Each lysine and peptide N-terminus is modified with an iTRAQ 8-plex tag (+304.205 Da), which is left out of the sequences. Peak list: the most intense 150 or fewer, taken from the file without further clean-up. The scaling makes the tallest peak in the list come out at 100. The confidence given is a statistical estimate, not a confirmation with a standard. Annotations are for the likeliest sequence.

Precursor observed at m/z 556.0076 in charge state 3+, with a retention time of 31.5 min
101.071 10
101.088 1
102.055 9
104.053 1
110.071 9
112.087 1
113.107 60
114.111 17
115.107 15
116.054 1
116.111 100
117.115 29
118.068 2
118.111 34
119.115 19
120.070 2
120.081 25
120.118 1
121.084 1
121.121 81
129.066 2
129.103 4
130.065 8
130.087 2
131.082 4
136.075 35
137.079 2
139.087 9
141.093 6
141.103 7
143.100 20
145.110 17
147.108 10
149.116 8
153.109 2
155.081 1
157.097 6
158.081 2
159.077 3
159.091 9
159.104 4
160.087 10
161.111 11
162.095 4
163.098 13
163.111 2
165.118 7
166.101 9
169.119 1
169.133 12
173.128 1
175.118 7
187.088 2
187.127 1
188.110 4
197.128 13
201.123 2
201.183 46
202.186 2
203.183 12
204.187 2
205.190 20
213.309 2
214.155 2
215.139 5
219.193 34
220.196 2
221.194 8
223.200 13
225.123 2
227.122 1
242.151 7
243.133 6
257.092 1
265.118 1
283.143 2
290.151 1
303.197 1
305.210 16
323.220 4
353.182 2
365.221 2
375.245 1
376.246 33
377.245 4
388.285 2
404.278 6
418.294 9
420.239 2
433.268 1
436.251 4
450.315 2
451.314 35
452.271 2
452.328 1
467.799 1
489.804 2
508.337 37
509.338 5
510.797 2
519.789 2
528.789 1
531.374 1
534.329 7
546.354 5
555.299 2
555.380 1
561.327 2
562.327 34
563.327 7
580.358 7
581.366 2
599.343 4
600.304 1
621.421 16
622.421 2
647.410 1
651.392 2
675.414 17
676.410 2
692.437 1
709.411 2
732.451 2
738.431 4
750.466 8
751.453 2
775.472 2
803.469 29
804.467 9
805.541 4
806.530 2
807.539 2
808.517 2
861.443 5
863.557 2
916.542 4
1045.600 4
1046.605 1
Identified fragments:
451.314: y1+
508.337: y2+
621.421: y3+
750.466: y4+
863.557: y5+
376.246: b1+
562.327: b2+
675.414: b3+
803.469: b4+
916.542: b5+
1045.600: b6+
732.451: y4-H2O+
534.329: a2+
647.410: a3+
775.472: a4+
101.071: immonium Q
102.055: immonium E
159.091: immonium W
305.210: intact tag
113.107: reporter ion
114.111: reporter ion
115.107: reporter ion
116.111: reporter ion
117.115: reporter ion
118.111: reporter ion
119.115: reporter ion
120.118: reporter ion
121.121: reporter ion
509.338: y2+ iso1
563.327: b2+ iso1
622.421: y3+ iso1
804.467: b4+ iso1
1046.605: b6+ iso1
Potential peptides:
  AWLQIELGK (99%)
Modified residues: only the fixed ones
Chemical formula: C64[13C]14H128N18[15N]2O19
Calculated monoisotopic mass: 1665.0075 Da
Error: -3.9 ppm
Bonds covered: 8 of 8
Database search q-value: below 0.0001
Source protein: Lamin B1 (A0A3Q1GBL5)
Precursor neutral mass: 1665.001 Da
Residues the ladder does not order: none

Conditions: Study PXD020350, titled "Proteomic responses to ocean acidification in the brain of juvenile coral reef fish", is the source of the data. Organism of origin: Acanthochromis polyacanthus. Sample details: material: whole brain; time: juvenile, 5 weeks old; extract: protein, tryptic peptides, SCX fractionated; mixed channels: control and elevated CO2 (short-term, long-term, inter-generational) for sensitive and tolerant parental phenotypes. Cleaved with trypsin. Note that the instrument was Q Exactive HF.